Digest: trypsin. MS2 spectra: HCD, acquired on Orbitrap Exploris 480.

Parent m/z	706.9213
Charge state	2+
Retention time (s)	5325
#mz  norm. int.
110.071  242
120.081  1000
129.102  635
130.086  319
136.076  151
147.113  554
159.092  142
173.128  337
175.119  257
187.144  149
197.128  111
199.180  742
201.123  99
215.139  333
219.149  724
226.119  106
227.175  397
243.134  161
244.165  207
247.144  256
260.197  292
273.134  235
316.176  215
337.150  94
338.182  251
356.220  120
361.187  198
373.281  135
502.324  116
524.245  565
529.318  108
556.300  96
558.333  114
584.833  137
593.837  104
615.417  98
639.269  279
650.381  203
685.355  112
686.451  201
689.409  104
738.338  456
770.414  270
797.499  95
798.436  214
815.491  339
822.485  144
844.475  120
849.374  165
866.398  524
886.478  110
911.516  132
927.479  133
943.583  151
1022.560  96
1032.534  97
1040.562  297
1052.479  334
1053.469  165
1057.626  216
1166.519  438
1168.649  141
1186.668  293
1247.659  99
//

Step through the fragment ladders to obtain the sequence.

With m/z 706.9213 and charge 2+, the precursor has a neutral mass of 1411.828 Da.

y ladder as read from the C-terminus, with water plus a proton (19.018) as the base:
y1 147.113: +128.095 = K
y2 260.197: +113.084 = L/I
y3 373.281: +113.084 = L/I
y4 502.324: +129.043 = E
y6 686.451: +184.127 = perhaps A + L/I (order unknown)
y7 815.491: +129.040 = E
y8 943.583: +128.092 = K
y9 1057.626: +114.043 = N
y10 1186.668: +129.042 = E
Last y ion to whole peptide (MH+): 226.17 = a gap consistent with L/I + L/I

b series, reading in from the N-terminus, initial value a proton (1.007):
b2 227.175: +226.168 = a gap consistent with L/I + L/I
b3 356.220: +129.045 = E
b 798.436: +442.216 = an open gap
b 911.516: +113.080 = L/I
b 1040.562: +129.046 = E
From: last b ion; to: whole peptide (MH+ - H2O); difference: 354.26 = an open gap

b 798.436 plus y 686.451 differs from the neutral mass plus two protons by 71.04 = A

What the steps support is {226.168}ENKEALELLK; they leave the rest open. Each L may be isoleucine.

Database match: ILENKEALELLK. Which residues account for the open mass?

226.168: IL, 226.168 by calculation
Total: 1411.829 Da calculated, 1411.828 Da from the precursor.

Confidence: 0.99
Explained peaks: {"129.102": "y1-18", "130.086": "y1-17", "147.113": "y1", "199.180": "a2", "227.175": "b2", "260.197": "y2", "356.220": "b3", "373.281": "y3", "502.324": "y4", "529.318": "y9(2+)", "584.833": "y10-18(2+)", "593.837": "y10(2+)", "650.381": "y11(2+)", "686.451": "y6", "798.436": "b7", "815.491": "y7", "911.516": "b8", "943.583": "y8", "1022.560": "b9-18", "1040.562": "b9", "1057.626": "y9", "1168.649": "y10-18", "1186.668": "y10"}